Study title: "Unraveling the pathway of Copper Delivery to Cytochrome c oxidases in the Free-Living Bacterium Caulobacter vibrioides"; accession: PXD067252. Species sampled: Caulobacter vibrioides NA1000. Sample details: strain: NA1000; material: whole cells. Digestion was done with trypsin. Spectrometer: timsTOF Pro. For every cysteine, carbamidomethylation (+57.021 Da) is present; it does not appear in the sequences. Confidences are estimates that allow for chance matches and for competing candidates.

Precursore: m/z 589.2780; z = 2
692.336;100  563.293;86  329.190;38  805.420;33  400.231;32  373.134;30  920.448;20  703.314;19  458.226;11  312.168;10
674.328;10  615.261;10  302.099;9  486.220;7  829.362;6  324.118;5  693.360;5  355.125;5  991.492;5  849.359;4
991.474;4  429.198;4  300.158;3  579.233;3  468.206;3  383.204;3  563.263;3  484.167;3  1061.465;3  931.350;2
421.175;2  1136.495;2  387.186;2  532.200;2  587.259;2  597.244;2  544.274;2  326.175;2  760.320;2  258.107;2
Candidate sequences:
#1 ADADIEYAPGR | 0.99
Elemental formula: C50H76N14O19
Precursor mass error: +0.3 ppm
Protein match: Protein-L-isoaspartate O-methyltransferase (CCNA_01378, A0A0H3C774)
Location: 50-60
Observed mass: 1176.541 Da
Residues the ladder does not order: A1-D2, P9-R11
Fragment assignments:
y3 329.190
y4 400.231
y5 563.293
y6 692.336
y7 805.420
y8 920.448
y9 991.492
b3 258.107
b4 373.134
b5 486.220
b6 615.261
b8 849.359
y3-NH3 312.168
y4-NH3 383.204
y6-H2O 674.328
b4-H2O 355.125
b5-H2O 468.206
b6-H2O 597.244
b7-H2O 760.320
a5 458.226
internal-ADI 300.158
internal-DAD 302.099
internal-ADIE 429.198